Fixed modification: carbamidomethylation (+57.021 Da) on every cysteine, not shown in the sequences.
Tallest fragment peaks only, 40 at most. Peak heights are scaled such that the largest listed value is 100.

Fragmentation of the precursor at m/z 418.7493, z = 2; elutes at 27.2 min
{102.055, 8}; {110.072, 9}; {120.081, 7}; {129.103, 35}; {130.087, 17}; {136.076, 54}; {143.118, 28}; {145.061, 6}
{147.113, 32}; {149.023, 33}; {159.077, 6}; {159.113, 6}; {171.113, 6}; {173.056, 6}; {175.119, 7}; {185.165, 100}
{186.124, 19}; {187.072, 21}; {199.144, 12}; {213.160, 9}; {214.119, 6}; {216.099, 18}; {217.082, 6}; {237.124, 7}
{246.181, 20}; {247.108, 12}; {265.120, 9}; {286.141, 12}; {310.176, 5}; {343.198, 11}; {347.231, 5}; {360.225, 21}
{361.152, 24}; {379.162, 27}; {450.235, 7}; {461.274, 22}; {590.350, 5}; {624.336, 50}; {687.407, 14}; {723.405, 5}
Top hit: LVYTNVK - 0.99
Modifications: none | Theoretical neutral mass: 835.4804 Da | Intensity explained: 70% | Bond coverage: 6 of 6 | Measured neutral mass: 835.484 Da
Labelled peaks:
{102.055, 8} = ?; {110.072, 9} = ?; {120.081, 7} = ?; {129.103, 35} = y1-H2O; {130.087, 17} = y1-NH3; {136.076, 54} = Y immonium; {143.118, 28} = ?; {145.061, 6} = ?
{147.113, 32} = y1; {149.023, 33} = ?; {159.077, 6} = ?; {159.113, 6} = ?; {171.113, 6} = ?; {173.056, 6} = ?; {175.119, 7} = ?; {185.165, 100} = a2
{186.124, 19} = NV-CO internal; {187.072, 21} = ?; {199.144, 12} = ?; {213.160, 9} = b2; {214.119, 6} = NV internal; {216.099, 18} = TN internal; {217.082, 6} = ?; {237.124, 7} = YT-CO internal
{246.181, 20} = y2; {247.108, 12} = YT-H2O internal; {265.120, 9} = YT internal; {286.141, 12} = ?; {310.176, 5} = ?; {343.198, 11} = y3-NH3; {347.231, 5} = ?; {360.225, 21} = y3
{361.152, 24} = YTN-H2O internal; {379.162, 27} = YTN internal; {450.235, 7} = ?; {461.274, 22} = y4; {590.350, 5} = ?; {624.336, 50} = y5; {687.407, 14} = ?; {723.405, 5} = y6

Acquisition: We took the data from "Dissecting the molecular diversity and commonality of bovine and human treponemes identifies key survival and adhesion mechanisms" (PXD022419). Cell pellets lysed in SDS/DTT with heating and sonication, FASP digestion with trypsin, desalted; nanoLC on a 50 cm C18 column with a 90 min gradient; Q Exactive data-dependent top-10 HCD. Recorded for this sample: material: cell pellet. Proteolysis: trypsin. Acquisition instrument: Q Exactive.